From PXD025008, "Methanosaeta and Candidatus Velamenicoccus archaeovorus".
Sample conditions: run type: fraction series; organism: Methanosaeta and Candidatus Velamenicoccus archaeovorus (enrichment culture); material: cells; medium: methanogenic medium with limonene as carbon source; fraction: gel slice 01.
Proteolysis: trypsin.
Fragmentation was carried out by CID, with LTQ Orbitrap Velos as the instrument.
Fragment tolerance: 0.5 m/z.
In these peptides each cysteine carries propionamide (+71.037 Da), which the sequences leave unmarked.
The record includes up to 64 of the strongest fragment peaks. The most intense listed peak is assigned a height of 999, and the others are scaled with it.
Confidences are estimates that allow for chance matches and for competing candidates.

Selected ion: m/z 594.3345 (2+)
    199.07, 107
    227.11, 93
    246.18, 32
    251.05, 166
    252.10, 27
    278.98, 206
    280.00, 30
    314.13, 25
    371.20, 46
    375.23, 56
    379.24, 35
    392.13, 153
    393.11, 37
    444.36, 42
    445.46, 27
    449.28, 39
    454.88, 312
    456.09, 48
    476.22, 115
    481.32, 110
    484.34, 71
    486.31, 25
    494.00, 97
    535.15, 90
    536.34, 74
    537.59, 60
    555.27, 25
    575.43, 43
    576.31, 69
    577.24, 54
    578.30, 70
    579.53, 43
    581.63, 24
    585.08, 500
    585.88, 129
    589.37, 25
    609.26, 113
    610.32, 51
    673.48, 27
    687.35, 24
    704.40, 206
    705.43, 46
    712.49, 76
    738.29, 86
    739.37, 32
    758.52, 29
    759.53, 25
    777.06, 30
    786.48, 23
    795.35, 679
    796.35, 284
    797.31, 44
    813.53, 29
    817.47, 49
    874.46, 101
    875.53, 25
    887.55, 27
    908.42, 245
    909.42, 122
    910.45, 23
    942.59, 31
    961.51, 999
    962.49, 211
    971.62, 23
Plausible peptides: {"IISGLDITEAR": "99%"}
Monoisotopic mass: 1186.6558 Da | Mass error: -1.1 ppm | Share of listed intensity explained: 44% | Neutral mass: 1186.654 Da | Order not fixed by the main ion series: A10-R11
Fragment assignments: y(9)+ = 961.51; precursor-H2O++ = 585.08; y(9)+ isotope = 962.49; y(6)+ = 704.40; y(4)+ = 476.22; y(9)++ = 481.32; a(2)+ = 199.07; y(8)+ = 874.46; b(2)+ = 227.11; b(7)+ = 712.49; b(5)+ = 484.34; y(3)+ = 375.23; y(7)+ = 817.47; b(4)+ = 371.20; y(6)+ isotope = 705.43; y(2)+ = 246.18; b(9)+ = 942.59; b(8)+ = 813.53; b(3)+ = 314.13; y(5)+ = 589.37; y(8)+ isotope = 875.53; y(6)-NH3+ = 687.35